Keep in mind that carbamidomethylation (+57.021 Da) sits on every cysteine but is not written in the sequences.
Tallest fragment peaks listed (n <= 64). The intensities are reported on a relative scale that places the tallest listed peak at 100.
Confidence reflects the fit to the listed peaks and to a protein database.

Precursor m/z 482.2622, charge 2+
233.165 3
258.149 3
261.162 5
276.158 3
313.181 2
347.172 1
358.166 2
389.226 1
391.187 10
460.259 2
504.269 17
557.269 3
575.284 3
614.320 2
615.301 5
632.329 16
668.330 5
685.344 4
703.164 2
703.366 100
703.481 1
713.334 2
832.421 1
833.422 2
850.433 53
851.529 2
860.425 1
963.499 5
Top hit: LFAQLN[+0.9840]EK, confident
Modifications: deamidation on N6
Share of listed intensity explained: 87%
Precursor neutral mass: 962.510 Da
Order not fixed by the main ion series: E7-K8
Marked peaks:
- 703.37: y6
- 850.43: y7
- 504.27: y4
- 632.33: y5
- 391.19: y3
- 615.30: y5-NH3
- 261.16: b2
- 233.17: a2
- 258.15: y2-H2O
- 276.16: y2
- 358.17: LN[+0.9840]E internal
- 614.32: y5-H2O
- 460.26: b4
- 347.17: FAQ internal
- 832.42: y7-H2O

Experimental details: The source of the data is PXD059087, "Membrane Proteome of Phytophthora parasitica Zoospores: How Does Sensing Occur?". The sample was prepared from Phytophthora nicotianae. Sample details: material: zoospore flagella membrane fraction; time: zoospore stage; medium: V8 liquid medium, then 2% water agar for 7 days, zoospores released in water; extract: membrane-enriched (Mem-PER), SDS-PAGE gel band in-gel tryptic digest. Cleavage enzyme: trypsin. Tandem mass spectra were obtained on timsTOF Pro.